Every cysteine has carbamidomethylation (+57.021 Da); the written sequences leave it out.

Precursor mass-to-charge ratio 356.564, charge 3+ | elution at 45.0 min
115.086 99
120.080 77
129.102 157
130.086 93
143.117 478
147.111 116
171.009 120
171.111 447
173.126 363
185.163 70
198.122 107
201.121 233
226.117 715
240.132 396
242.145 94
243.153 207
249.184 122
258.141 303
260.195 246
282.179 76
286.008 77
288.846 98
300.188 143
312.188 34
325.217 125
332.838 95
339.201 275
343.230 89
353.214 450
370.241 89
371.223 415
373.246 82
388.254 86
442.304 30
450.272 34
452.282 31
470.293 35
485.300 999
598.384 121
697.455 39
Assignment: AVSLVLPQLK (confidence 99%)
Modifications: none
Molecular formula: C50H90N12O13
Calculated monoisotopic mass: 1066.6750 Da
Explained intensity: 86%
Ion assignments:
115.086 99 ?
120.080 77 ?
129.102 157 y1-H2O
130.086 93 y1-NH3
143.117 478 a2
147.111 116 y1
171.009 120 ?
171.111 447 b2
173.126 363 int(SL-CO)
185.163 70 ?
198.122 107 int(PQ-CO)
201.121 233 int(SL)
226.117 715 int(PQ)
240.132 396 b3-H2O
242.145 94 int(QL)
243.153 207 y4²⁺
249.184 122 ?
258.141 303 b3
260.195 246 y2
282.179 76 int(VSL-H2O)
286.008 77 ?
288.846 98 ?
300.188 143 int(VSL)
312.188 34 ?
325.217 125 ?
332.838 95 ?
339.201 275 int(LPQ)
343.230 89 a4
353.214 450 b4-H2O
370.241 89 y3-H2O
371.223 415 b4
373.246 82 ?
388.254 86 y3
442.304 30 ?
450.272 34 ?
452.282 31 b5-H2O
470.293 35 b5
485.300 999 y4
598.384 121 y5
697.455 39 y6

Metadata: The origin of the sample is Arabidopsis thaliana. Cleaved with trypsin. Instrument | Q Exactive Plus.